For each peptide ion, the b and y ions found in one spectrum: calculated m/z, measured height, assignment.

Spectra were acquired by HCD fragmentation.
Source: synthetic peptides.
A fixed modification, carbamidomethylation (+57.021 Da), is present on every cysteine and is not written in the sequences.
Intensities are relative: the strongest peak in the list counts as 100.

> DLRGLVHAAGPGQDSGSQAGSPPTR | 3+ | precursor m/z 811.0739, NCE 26
	175.1190;41 [y1]
	396.2298;47 [b7^2+]
	431.7483;66 [b8^2+]
	467.2669;87 [b9^2+]
	470.2722;100 [y4]
	495.7776;43 [b10^2+]
	572.8147;31 [b12^2+]
	614.3256;60 [y6]
	636.8440;67 [b13^2+]
	654.3933;50 [b6]
	685.3628;40 [y7]
	694.3575;81 [b14^2+]
	721.3369;97 [y15^2+]
	749.8477;93 [y16^2+]
	766.3842;37 [b16^2+]
	791.4523;56 [b7]
	809.9003;30 [b17^2+]
	820.8848;43 [y18^2+]
	862.4894;30 [b8]
	873.9295;22 [b18^2+]
	889.4142;50 [y19^2+]
	909.4481;43 [b19^2+]
	933.5265;56 [b9]
	957.4749;31 [y10]
	981.4749;63 [b21^2+]
	990.5479;55 [b10]
	1044.5068;64 [y11]
	1159.5338;36 [y12]

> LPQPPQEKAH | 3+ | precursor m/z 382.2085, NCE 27
	156.0768;27 [y1]
	211.1441;3 [b2]
	227.1139;7 [y2]
	306.6586;1 [y5^2+]
	355.1850;14 [y6^2+]
	403.7114;100 [y7^2+]
	436.2554;2 [b4]
	467.7407;1 [y8^2+]
	484.2514;9 [y4]
	516.2671;10 [y9^2+]
	533.3082;1 [b5]
	612.3100;3 [y5]
	709.3628;15 [y6]
	806.4155;38 [y7]

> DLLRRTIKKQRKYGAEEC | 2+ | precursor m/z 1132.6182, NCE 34
	179.0485;3 [y1]
	498.3035;6 [b4]
	654.4045;6 [b5]
	768.9941;3 [b12^2+]
	856.3505;7 [y7]
	879.0365;5 [b14^2+]
	914.5551;4 [b15^2+]
	979.0764;34 [b16^2+]
	1043.5977;100 [b17^2+]
	1075.1047;43 [y17^2+]
	1610.8319;5 [y13]

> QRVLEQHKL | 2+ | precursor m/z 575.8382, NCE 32
	260.1969;30 [y2]
	285.1670;5 [b2]
	397.2558;8 [y3]
	446.2434;15 [b7^2+]
	497.3195;4 [b4]
	510.2909;100 [b8^2+]
	626.3621;28 [b5]
	754.4206;60 [b6]
	891.4796;37 [b7]

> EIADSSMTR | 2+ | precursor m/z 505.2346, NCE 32
	175.1190;12 [y1]
	243.1339;7 [b2]
	276.1666;5 [y2]
	407.2071;12 [y3]
	494.2391;21 [y4]
	581.2712;72 [y5]
	696.2981;53 [y6]
	767.3352;100 [y7]

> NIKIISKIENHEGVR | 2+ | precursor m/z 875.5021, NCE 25
	175.1190;18 [y1]
	228.1343;25 [b2]
	331.2088;24 [y3]
	356.2292;26 [b3]
	469.3133;91 [b4]
	582.3973;43 [b5]
	597.3104;12 [y5]
	697.8912;26 [y12^2+]
	711.3533;16 [y6]
	761.9387;96 [y13^2+]
	797.5244;17 [b7]
	818.4807;15 [y14^2+]
	840.3959;35 [y7]
	910.6084;33 [b8]
	953.4799;64 [y8]
	1039.6510;12 [b9]
	1081.5748;40 [y9]
	1168.6069;100 [y10]
	1281.6909;83 [y11]
	1394.7750;42 [y12]

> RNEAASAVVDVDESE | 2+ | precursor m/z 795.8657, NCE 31
	148.0604;26 [y1]
	235.0925;81 [y2]
	350.6723;14 [b7^2+]
	364.1351;9 [y3]
	400.2065;43 [b8^2+]
	449.7407;16 [b9^2+]
	471.2310;9 [b4]
	479.1620;9 [y4]
	507.2542;17 [b10^2+]
	542.2681;22 [b5]
	556.7884;6 [b11^2+]
	578.2304;5 [y5]
	614.3018;6 [b12^2+]
	629.3002;18 [b6]
	693.2574;4 [y6]
	700.3373;58 [b7]
	722.3392;3 [b14^2+]
	792.3257;7 [y7]
	799.4057;100 [b8]
	898.4741;84 [b9]
	1013.5010;93 [b10]
	1112.5695;40 [b11]
	1227.5964;35 [b12]
	1356.6390;27 [b13]

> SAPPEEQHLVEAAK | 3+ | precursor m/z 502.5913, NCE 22
	147.1128;1 [y1]
	159.0764;16 [b2]
	218.1499;1 [y2]
	256.1292;2 [b3]
	289.1870;1 [y3]
	315.6947;1 [y6^2+]
	384.2242;1 [y7^2+]
	418.2296;1 [y4]
	448.2534;1 [y8^2+]
	512.7747;1 [y9^2+]
	517.2980;1 [y5]
	577.2960;1 [y10^2+]
	625.8224;23 [y11^2+]
	630.3821;1 [y6]
	674.3488;100 [y12^2+]
	767.4410;1 [y7]
	895.4996;1 [y8]